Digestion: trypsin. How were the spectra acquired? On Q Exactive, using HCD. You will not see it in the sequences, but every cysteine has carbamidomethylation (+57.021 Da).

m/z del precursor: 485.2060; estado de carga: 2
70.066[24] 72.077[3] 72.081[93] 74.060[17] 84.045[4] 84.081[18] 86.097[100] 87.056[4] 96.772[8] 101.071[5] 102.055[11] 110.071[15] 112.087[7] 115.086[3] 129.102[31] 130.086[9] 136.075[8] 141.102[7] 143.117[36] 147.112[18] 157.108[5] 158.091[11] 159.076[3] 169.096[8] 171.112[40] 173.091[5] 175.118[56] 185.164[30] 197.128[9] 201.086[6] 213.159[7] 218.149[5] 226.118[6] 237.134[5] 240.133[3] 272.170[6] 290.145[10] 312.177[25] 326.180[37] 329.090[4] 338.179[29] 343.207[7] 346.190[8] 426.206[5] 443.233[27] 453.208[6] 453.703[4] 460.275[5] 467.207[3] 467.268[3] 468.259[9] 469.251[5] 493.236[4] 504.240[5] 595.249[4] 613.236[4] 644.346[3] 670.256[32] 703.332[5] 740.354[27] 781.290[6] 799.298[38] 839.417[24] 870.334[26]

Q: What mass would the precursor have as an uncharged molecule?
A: That works out to 968.397 Da: (m/z − 1.00728) × 2.

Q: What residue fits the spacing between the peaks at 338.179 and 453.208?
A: Observed difference: 115.029. Matching residue: aspartate (D). Residue mass: 115.027.

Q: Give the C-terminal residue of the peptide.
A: R, that is, arginine.

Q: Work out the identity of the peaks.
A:
m/z 175.12: y1
m/z 338.18: y2
m/z 453.21: y3
m/z 613.24: y4
m/z 670.26: y5
m/z 799.30: y6
m/z 870.33: y7
m/z 171.11: b2
m/z 157.11: y1-H2O
m/z 158.09: y1-NH3
m/z 781.29: y6-H2O
m/z 143.12: a2
m/z 72.08: Imm-V
m/z 84.05: Imm-E-H2O
m/z 102.06: Imm-E
m/z 112.09: Imm-R-NH3
m/z 136.08: Imm-Y

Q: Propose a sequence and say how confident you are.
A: VAEGCDYR (0.99)